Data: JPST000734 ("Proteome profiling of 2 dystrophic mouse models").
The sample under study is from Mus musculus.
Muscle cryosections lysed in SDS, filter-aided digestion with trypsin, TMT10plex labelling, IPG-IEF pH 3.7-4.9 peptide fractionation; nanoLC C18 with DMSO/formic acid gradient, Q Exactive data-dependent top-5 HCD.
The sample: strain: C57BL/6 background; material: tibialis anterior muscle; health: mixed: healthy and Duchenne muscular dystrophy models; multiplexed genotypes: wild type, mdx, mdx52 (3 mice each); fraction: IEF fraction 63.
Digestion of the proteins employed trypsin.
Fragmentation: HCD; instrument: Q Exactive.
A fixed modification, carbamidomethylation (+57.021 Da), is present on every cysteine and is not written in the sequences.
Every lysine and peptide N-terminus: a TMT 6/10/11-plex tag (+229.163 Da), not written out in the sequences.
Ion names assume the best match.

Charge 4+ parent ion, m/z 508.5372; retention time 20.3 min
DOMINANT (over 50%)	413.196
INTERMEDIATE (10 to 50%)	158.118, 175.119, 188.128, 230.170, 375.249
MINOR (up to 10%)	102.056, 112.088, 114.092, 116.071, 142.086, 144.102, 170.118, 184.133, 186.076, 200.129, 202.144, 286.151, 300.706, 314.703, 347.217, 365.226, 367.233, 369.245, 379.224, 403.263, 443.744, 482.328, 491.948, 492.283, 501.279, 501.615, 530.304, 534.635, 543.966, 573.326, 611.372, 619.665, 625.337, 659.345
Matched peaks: 175.119 -> y1+, 530.304 -> y4+, 659.345 -> y5+, 573.326 -> y7++, 314.703 -> b3++, 379.224 -> b4++, 443.744 -> b5++, 501.279 -> b8+++, 543.966 -> b9+++, 286.151 -> y2-NH3+, 482.328 -> b2-NH3+, 611.372 -> b3-NH3+, 102.056 -> immonium E, 112.088 -> immonium R-NH3, 230.170 -> whole tag, 501.615 -> b8+++ isotope
Best match: RLEEEEKEQVQR [0.99]
Bond coverage: 7 of 11; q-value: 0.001; Source protein: Kinesin-like protein KIF16B (Kif16b, B1AVY7); Location: 749-760; Protein's organism: Mus musculus